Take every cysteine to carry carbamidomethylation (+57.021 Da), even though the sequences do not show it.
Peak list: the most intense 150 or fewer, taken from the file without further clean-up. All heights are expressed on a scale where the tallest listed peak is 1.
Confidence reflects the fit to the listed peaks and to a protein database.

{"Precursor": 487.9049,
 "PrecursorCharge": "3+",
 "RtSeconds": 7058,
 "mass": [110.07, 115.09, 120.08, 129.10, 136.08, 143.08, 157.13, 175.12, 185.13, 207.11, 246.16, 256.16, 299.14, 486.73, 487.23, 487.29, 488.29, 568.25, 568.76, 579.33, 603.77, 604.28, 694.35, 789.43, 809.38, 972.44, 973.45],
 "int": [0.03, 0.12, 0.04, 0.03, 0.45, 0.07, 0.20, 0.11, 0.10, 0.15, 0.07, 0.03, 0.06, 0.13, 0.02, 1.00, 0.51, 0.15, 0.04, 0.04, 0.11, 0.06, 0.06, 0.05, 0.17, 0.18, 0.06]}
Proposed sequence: AALAYYDDFKER
Match confidence: 0.99
PTMs: none; Elemental formula: C67H96N16O21; Calculated monoisotopic mass: 1460.6936 Da; Matched intensity: 49%; Bonds covered: 8 of 11; Protein: Uncharacterized protein (PP_5467, A0A140FW16); Residues: 36-47; Measured neutral mass: 1460.693 Da
Peak assignments: 175.12 y1+ +R; 579.33 y4+ +FKE; 694.35 y5+ +D; 809.38 y6+ +D; 972.44 y7+ +Y; 568.25 y8++ +Y; 603.77 y9++ +A; 143.08 b2+ +AA; 256.16 b3+ +L; 115.09 a2+; 157.13 internal AL-CO; 185.13 internal AL; 120.08 imm(F); 136.08 imm(Y); 568.76 y8++ M+1; 604.28 y9++ M+1; 973.45 y7+ M+1

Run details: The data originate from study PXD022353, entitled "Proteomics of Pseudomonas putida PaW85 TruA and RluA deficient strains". This sample is of Pseudomonas putida KT2440 origin. Sample conditions: strain: PaW85 (KT2440 isogenic); material: whole cells; genotype: wild type; medium: M9 glucose + casamino acids; time: mid-log phase. The digestion used trypsin. Tandem mass spectra were obtained on LTQ Orbitrap XL.